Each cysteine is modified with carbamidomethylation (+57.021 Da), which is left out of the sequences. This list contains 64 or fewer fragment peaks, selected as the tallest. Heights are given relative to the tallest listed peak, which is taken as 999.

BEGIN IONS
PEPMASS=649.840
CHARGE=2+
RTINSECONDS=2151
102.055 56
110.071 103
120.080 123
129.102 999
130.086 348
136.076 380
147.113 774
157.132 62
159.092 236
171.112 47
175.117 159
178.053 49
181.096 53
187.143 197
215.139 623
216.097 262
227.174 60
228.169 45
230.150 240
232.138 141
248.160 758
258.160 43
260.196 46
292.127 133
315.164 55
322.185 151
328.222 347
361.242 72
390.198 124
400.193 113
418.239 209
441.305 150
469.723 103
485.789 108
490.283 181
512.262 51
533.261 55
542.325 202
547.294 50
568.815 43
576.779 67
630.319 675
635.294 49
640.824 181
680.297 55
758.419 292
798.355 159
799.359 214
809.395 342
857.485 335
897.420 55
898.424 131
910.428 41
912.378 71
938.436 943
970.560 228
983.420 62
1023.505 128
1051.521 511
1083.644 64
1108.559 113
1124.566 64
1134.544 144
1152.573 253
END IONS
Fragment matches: 147.113 = y1 +K; 248.160 = y2 +T; 361.242 = y3 +I; 490.283 = y4 +E; 292.127 = b2 +YQ; 547.294 = b4 +VR; 809.395 = b6 +FD; 938.436 = b7 +E; 469.723 = b7^2; 1051.521 = b8 +I; 1152.573 = b9 +T; 576.779 = b9^2; 129.102 = y1-H2O; 130.086 = y1-NH3; 230.150 = y2-H2O; 1134.544 = b9-H2O; 1124.566 = a9; 640.824 = parent-H2O^2; 102.055 = imm E; 120.080 = imm F; 136.076 = imm Y
Peptide matches:
1) YQVRFDEITK (99%)
Modifications: none | Chemical formula: C59H91N15O18 | Bond coverage: 6 of 9 | Precursor neutral mass: 1297.665 Da
Probable second peptide in the scan: TLILVKPDGVSR, 2+, precursor 649.40. Ions: 175.117 = y1; 215.139 = b2; 328.222 = b3; 418.239 = y4; 441.305 = b4; 630.319 = y6; 758.419 = y7; 857.485 = y8; 970.560 = y9; 1083.644 = y10

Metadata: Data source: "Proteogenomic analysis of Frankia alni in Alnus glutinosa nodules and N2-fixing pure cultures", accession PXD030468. The sample was sourced from Frankia alni. Experimental condition: strain: ACN14a. The digestion used trypsin. Instrument used: Q Exactive HF.